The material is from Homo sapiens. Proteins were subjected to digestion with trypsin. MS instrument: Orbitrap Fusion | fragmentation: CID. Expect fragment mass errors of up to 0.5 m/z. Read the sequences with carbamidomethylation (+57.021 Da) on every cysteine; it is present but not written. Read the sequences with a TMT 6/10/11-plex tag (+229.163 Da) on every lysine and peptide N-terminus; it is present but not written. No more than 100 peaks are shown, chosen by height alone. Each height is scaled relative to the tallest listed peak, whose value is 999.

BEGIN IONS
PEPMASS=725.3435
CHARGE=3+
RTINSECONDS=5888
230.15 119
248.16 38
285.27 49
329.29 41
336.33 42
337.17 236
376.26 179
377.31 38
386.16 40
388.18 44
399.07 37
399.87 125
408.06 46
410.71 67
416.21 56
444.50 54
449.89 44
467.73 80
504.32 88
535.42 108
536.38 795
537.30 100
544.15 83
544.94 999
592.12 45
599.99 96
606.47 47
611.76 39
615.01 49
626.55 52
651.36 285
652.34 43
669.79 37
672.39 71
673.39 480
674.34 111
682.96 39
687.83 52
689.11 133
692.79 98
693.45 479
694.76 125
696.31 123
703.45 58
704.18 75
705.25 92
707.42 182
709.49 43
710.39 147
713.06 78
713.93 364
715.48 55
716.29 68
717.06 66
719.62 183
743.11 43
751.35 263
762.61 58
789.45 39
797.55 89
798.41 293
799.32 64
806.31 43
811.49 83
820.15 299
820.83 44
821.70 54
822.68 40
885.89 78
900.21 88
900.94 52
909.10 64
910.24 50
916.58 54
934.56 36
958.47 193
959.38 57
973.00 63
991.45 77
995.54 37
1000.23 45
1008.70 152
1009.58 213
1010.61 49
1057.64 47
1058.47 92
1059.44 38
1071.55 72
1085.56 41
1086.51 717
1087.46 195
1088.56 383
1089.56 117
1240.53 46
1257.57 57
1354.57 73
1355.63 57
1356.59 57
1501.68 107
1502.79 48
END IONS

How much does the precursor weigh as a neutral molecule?
2173.009 Da, which is the difference m/z − 1.00728 multiplied by 3.

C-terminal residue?
K = lysine.

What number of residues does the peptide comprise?
The peptide has 13 residues.

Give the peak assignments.
y3²⁺: 337.17
y1: 376.26
y1 isotope: 377.31
b4²⁺: 399.87
y4²⁺: 410.71
y5²⁺: 467.73
b2: 504.32
y2: 536.38
y2 isotope: 537.30
y7²⁺: 544.94
b3: 651.36
b3 isotope: 652.34
y3: 673.39
y3 isotope: 674.34
y9²⁺: 689.11
p-H2O³⁺: 719.62
b10²⁺: 751.35
y10²⁺: 762.61
b4: 798.41
b4 isotope: 799.32
b11²⁺: 820.15
b12²⁺: 900.21
y5: 934.56
b5: 958.47
b5 isotope: 959.38
y6: 991.45
y7-NH3: 1071.55
b6: 1086.51
b6 isotope: 1087.46
y7: 1088.56
y7 isotope: 1089.56
b8: 1240.53
b9: 1354.57
b9 isotope: 1355.63
b10: 1501.68
b10 isotope: 1502.79

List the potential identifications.
1) NCFFCQPGNFHCK	very strong

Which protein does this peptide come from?
Low-density lipoprotein receptor-related protein 12 (LRP12, Q9Y561), residues 447 to 459.

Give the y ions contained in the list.
y1, y2, y3, y4, y5, y6, y7, y9 and y10.

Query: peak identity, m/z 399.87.
The ion at m/z 399.87 is b4²⁺, corresponding to the first 4 residues (NCFF), charge 2+.